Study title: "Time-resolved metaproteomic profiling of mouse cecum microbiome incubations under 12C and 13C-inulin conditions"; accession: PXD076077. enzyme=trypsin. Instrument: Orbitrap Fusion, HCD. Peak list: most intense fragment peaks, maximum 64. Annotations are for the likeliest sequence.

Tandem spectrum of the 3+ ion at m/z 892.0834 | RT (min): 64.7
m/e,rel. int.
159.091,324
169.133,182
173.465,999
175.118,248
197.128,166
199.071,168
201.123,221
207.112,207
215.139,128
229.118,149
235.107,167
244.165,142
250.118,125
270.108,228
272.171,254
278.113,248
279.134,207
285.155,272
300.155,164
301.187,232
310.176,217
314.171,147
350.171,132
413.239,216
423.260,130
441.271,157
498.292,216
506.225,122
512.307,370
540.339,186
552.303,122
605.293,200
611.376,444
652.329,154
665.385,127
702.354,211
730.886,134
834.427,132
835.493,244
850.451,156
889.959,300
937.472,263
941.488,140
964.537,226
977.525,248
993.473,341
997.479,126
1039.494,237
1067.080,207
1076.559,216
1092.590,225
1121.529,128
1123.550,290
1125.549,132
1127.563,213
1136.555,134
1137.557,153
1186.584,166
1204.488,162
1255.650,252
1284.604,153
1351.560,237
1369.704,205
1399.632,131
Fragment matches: 993.473 is y8, 175.118 is y1, 201.123 is a2, 702.354 is y6, 605.293 is b5, 1284.604 is y10, 229.118 is b2, 1399.632 is y11, 1121.529 is y9, 506.225 is b4
Leading candidate: DLYNVVVGANETDYQYQNANLDR - highly likely, 90%
Modifications: none
Formula: C115H172N32O42
Monoisotopic mass: 2673.2307 Da
Precursor error: -0.9 ppm
Share of listed intensity explained: 14%
Precursor neutral mass: 2673.228 Da
Order not shown by the fragments: D1-L2, Y3-N4, V6-T12, Y16-Q17, N18-D22